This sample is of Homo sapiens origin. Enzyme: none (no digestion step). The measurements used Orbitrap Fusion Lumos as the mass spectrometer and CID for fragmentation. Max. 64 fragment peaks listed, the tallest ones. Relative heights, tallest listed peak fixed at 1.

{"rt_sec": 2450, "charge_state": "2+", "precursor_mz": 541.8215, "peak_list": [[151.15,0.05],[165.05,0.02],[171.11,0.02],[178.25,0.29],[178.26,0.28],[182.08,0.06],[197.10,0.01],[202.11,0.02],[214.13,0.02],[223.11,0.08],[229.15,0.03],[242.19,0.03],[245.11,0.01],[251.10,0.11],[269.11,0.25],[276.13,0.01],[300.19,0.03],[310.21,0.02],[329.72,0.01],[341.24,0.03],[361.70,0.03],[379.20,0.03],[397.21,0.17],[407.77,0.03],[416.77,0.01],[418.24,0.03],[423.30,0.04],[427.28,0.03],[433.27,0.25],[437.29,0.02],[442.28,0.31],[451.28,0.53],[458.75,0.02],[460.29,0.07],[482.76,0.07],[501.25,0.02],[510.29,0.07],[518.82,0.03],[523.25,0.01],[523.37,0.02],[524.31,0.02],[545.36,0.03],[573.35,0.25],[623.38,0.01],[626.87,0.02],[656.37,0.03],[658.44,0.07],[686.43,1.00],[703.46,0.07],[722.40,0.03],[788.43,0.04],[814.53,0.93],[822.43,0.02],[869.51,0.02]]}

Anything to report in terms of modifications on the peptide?
The answer is no.

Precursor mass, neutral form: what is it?
Evaluating 2 × (m/z − 1.00728) gives 1081.628 Da.

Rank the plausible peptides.
GRVFIIKSY [99%]

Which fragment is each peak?
686.43 (b6) | 814.53 (b7) | 451.28 (b8++) | 442.28 (b8-H2O++) | 573.35 (b5) | 269.11 (y2) | 397.21 (y3) | 251.10 (y2-H2O) | 658.44 (a6) | 510.29 (y4) | 182.08 (y1) | 379.20 (y3-H2O) | 545.36 (a5) | 407.77 (b7++) | 242.19 (internal-IK) | 869.51 (y7) | 214.13 (b2) | 197.10 (b2-NH3) | 623.38 (y5)

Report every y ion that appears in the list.
y1, y2, y3, y4, y5 and y7.

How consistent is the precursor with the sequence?
The error is 0.0 ppm, given a calculated m/z of 541.8215.

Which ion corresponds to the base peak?
Peak at m/z 686.43, assigned b6: the first 6 residues (GRVFII), charge 1+.